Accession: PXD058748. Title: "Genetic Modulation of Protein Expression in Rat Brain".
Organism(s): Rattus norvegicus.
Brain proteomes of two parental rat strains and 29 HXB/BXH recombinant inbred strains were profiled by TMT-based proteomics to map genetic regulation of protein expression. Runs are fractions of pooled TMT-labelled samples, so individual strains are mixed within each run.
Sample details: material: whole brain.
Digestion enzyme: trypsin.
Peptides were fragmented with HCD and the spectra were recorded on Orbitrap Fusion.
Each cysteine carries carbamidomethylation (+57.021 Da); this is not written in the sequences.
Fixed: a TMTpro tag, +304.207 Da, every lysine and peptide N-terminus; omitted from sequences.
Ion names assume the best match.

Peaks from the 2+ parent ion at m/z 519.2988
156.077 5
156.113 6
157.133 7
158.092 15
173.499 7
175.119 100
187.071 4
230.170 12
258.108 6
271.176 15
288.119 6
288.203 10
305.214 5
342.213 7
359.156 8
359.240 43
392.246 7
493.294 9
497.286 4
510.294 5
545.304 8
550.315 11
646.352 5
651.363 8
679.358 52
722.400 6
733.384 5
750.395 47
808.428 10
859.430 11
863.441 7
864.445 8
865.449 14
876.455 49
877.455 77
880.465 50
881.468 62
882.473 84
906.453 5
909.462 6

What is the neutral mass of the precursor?
In daltons, 1036.583, from (m/z − 1.00728) × 2.

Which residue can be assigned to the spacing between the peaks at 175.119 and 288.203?
gap=113.084; residue=leucine or isoleucine (L/I); residue mass=113.084

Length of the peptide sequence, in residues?
7 residues long.

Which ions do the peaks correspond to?
158.092 is y1-NH3; 175.119 is y1; 187.071 is GE internal; 258.108 is GEA internal; 271.176 is y2-NH3; 288.119 is TGE internal; 288.203 is y2; 305.214 is tag ion; 342.213 is y3-NH3; 359.156 is TGEA internal; 359.240 is y3; 392.246 is b1; 493.294 is b2; 510.294 is parent-H2O++; 545.304 is y5; 550.315 is b3; 646.352 is y6; 651.363 is a4; 679.358 is b4; 722.400 is a5; 750.395 is b5

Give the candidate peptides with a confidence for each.
#1 STGEAIR - firm, 99%

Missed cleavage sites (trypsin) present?
No site was missed.

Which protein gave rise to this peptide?
T-complex protein 1 subunit alpha (Tcp1, P28480), residues 12 to 18 (other genes whose proteins hold it: 1).